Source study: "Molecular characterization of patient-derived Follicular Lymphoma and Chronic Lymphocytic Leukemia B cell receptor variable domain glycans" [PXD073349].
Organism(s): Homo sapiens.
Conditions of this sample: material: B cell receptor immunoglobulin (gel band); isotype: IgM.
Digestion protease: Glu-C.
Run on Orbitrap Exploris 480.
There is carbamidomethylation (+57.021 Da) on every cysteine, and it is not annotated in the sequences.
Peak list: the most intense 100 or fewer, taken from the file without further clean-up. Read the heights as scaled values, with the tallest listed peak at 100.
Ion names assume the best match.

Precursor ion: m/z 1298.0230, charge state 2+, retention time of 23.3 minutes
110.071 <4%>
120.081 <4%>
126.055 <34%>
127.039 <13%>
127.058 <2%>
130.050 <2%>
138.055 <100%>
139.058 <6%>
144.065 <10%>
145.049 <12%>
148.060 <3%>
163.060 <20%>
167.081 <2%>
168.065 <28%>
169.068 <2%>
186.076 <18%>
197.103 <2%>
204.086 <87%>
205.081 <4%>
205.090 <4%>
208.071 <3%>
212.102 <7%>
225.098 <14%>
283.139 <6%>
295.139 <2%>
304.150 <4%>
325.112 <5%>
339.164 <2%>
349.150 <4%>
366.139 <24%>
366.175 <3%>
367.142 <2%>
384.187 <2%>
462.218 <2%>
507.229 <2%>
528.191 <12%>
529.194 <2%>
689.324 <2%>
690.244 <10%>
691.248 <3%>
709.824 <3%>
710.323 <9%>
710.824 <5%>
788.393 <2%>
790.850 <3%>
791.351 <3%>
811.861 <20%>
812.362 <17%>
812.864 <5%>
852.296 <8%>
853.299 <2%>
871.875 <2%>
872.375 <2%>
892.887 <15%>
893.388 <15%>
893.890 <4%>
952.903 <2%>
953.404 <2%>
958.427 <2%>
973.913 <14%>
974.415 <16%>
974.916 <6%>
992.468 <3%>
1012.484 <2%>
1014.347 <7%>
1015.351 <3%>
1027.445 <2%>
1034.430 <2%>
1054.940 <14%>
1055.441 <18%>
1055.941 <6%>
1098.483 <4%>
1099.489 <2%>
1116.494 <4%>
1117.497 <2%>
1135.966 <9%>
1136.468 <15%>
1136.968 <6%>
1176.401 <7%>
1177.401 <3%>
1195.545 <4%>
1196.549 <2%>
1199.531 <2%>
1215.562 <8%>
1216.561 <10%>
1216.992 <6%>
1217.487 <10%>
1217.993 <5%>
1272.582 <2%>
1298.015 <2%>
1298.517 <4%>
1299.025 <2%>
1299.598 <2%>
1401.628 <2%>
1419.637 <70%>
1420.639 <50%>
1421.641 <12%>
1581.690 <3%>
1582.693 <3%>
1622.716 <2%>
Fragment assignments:
138.055	HexNAc fragment
204.086	HexNAc
1419.637	Y1
1420.639	Y1 iso1
168.065	HexNAc-2H2O
366.139	HexHexNAc
811.861	Y2++
186.076	HexNAc-H2O
1055.441	Y5++ iso1
812.362	Y2++ iso1
974.415	Y4++ iso1
893.388	Y3++ iso1
892.887	Y3++
225.098	b2
973.913	Y4++
1054.940	Y5++
1421.641	Y1 iso2
528.191	Hex2HexNAc
1216.561	Y0
144.065	HexNAc fragment
212.102	internal PN
283.139	internal PNA
1055.941	Y5++ iso2
139.058	HexNAc fragment iso1
974.916	Y4++ iso2
812.864	Y2++ iso2
893.890	Y3++ iso2
205.081	y2
205.090	HexNAc iso1
1298.517	p++ iso1
120.081	F immonium
304.150	y3
110.071	H immonium
148.060	y1
992.468	y10
507.229	b5
1622.716	Y2
1298.015	p++
197.103	a2
1299.025	p++ iso2
462.218	y5
529.194	Hex2HexNAc iso1
367.142	HexHexNAc iso1
130.050	y1-H2O
1012.484	b10
169.068	HexNAc-2H2O iso1
384.187	internal PNAT
Suggested sequence: SHPN(+1378.48)ATFSAVGE
Confidence: highly likely, 90%
Alternative assignments: none found
Mods: an N-glycan of composition HexNAc2Hex6 on N4; Share of listed intensity explained: 71%